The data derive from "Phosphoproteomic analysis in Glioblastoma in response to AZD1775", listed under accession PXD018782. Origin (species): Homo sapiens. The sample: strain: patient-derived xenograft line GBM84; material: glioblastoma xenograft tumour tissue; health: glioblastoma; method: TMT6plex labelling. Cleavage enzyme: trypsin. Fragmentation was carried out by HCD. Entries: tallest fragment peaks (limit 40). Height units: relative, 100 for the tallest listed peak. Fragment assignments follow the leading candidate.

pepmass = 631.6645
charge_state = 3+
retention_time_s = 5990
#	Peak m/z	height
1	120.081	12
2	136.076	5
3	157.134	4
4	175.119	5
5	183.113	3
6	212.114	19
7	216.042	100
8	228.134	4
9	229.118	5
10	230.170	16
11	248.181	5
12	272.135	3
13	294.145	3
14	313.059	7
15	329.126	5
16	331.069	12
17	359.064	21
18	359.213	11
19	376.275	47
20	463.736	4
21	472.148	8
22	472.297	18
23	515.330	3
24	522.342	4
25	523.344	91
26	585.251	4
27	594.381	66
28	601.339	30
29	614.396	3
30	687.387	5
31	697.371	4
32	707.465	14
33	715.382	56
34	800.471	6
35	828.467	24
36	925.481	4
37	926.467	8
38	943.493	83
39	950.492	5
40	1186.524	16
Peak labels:
376.275 → y1+ +K(+229.16)
523.344 → y2+ +F
594.381 → y3+ +A
707.465 → y4+ +L
950.492 → y5+ +Y(+79.97)
359.213 → b1+ +(+229.16)-E
472.297 → b2+ +L
601.339 → b3+ +E
715.382 → b4+ +N
828.467 → b5+ +L
943.493 → b6+ +D
1186.524 → b7+ +Y(+79.97)
697.371 → b4-H2O+
925.481 → b6-H2O+
926.467 → b6-NH3+
687.387 → a4+
800.471 → a5+
228.134 → internal NL
229.118 → internal LD
331.069 → internal DY(+79.97)-CO
359.064 → internal DY(+79.97)
472.148 → internal LDY(+79.97)
120.081 → imm F
136.076 → imm Y
216.042 → imm Y(ph)
230.170 → whole tag
Candidates: {"(+229.16)-ELENLDY(+79.97)LAFK(+229.16)": "almost certain, 99%"}
Calculated mass: 1891.9738 Da | Precursor mass error: -1.1 ppm | Cleavages seen: 10 of 10 | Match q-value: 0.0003 | Species: Homo sapiens | Neutral mass: 1891.972 Da